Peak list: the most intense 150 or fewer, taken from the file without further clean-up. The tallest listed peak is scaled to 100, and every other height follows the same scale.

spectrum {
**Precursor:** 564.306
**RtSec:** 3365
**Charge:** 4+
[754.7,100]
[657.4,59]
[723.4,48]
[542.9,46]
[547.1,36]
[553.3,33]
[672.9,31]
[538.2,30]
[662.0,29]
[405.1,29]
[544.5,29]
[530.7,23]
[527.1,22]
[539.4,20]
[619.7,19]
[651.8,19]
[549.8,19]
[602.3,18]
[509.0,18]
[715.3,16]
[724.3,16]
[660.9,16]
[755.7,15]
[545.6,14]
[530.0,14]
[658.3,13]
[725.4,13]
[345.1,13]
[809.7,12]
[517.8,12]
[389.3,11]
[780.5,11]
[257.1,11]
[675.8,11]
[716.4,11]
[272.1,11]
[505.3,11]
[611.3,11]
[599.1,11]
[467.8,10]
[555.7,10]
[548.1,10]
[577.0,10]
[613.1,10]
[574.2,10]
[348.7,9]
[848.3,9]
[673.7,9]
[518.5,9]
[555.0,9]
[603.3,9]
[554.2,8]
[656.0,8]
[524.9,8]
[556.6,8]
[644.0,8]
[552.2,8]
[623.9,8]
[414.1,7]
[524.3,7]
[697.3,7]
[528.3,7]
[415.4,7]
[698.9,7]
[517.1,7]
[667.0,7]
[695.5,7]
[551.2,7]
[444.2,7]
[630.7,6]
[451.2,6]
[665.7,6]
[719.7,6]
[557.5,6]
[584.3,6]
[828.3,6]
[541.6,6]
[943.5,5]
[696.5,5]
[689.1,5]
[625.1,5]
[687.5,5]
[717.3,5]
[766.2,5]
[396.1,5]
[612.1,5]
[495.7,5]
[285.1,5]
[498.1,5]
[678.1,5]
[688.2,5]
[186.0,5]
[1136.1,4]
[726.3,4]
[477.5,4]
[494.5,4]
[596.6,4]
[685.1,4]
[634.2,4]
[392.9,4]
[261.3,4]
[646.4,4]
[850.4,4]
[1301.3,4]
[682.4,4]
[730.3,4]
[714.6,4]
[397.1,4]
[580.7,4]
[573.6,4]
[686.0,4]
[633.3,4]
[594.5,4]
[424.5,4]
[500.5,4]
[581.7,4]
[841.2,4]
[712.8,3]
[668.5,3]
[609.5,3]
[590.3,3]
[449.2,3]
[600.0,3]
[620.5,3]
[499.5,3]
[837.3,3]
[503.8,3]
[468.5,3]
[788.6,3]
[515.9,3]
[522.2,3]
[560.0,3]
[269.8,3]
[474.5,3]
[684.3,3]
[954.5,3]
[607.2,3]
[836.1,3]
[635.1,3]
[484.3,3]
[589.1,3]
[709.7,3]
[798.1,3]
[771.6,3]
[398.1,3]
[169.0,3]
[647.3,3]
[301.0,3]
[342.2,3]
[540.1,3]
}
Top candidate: [Carbamidomethyl]-NLLNRHEVILADIASHEPR
Probability: 60%
Other candidates: NLLNRH[Carbamidomethyl]EVILADIASHEPR [5%]; anything else [35%]
The doubt is over which residue is modified.
Precursor neutral mass: 2253.195 Da
Peak assignments for the leading candidate:
257.1	a2
272.1	y2
285.1	b2
348.7	y6 2+
467.8	b7 2+
538.2	y4
555.0	y10 2+
574.2	b9 2+
611.3	y11 2+
660.9	y12 2+
662.0	b17 3+
668.5	b5
723.4	b12 2+

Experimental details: Digest: trypsin. The technique used to fragment the peptides was CID. Fragment masses are of low resolution, good to about 0.5 m/z.